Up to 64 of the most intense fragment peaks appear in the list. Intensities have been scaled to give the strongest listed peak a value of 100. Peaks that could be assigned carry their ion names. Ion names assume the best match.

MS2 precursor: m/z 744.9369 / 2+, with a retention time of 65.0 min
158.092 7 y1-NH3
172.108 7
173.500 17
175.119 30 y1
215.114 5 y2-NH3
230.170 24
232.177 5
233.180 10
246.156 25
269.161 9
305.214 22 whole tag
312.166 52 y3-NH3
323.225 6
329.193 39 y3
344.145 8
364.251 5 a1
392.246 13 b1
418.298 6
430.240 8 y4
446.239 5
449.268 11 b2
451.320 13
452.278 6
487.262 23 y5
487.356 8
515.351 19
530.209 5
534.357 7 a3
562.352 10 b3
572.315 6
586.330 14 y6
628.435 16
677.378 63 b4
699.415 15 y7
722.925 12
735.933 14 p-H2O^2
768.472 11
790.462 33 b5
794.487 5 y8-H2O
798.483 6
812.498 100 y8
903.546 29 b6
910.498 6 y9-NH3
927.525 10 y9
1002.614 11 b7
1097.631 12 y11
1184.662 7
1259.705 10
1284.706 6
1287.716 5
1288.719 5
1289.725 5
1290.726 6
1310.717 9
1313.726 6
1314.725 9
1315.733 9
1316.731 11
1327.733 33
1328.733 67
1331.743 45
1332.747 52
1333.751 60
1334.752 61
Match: [+304.2071]-SGIDILVGTPGR (very strong)
PTMs: a TMTpro tag on the N-terminus | Theoretical neutral mass: 1487.8632 Da | Matched intensity: 46% | Bonds covered: 10 of 11 | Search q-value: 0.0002

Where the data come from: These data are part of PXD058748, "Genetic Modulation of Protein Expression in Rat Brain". Taxon: Rattus norvegicus. Recorded for this sample: material: whole brain. Proteolysis: trypsin. Precursors were fragmented using HCD; instrument: Orbitrap Fusion.